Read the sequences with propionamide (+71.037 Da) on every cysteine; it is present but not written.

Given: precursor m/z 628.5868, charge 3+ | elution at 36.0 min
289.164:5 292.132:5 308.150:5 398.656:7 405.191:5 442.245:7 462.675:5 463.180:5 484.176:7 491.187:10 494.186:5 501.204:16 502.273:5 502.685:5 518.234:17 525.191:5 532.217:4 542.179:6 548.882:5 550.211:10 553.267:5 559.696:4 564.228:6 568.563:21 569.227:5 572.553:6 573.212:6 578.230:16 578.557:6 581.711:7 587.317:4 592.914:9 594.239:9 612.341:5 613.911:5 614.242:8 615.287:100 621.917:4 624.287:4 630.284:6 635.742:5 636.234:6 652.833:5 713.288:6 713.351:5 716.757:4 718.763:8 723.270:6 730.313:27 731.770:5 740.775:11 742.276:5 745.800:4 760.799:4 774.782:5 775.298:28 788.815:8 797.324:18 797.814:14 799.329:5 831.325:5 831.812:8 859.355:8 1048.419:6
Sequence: YQLSIHETEDPNDNR + an iron(III) ion in place of three protons (+52.911 Da) (site open) - probable
Protein: Sodium/potassium-transporting ATPase subunit alpha-3 (ATP1A3, P13637) | Position in protein: 478-492 | Taxon: Homo sapiens | Measured neutral mass: 1882.739 Da
Peak identities: 289.164 y2 | 518.234 y4 | 615.287 y5 | 308.150 y5++ | 730.313 y6 | 859.355 y7 | 292.132 b2 | 462.675 b7++ | 740.775 b12++ | 501.204 y4-NH3 | 713.288 y6-NH3 | 587.317 b5-H2O | 731.770 b12-H2O++ | 463.180 b7++ isotope

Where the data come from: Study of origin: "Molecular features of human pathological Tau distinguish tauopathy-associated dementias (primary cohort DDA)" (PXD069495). The sample was sourced from Homo sapiens. The protein sample was treated with trypsin for digestion. Instrument used: timsTOF Pro.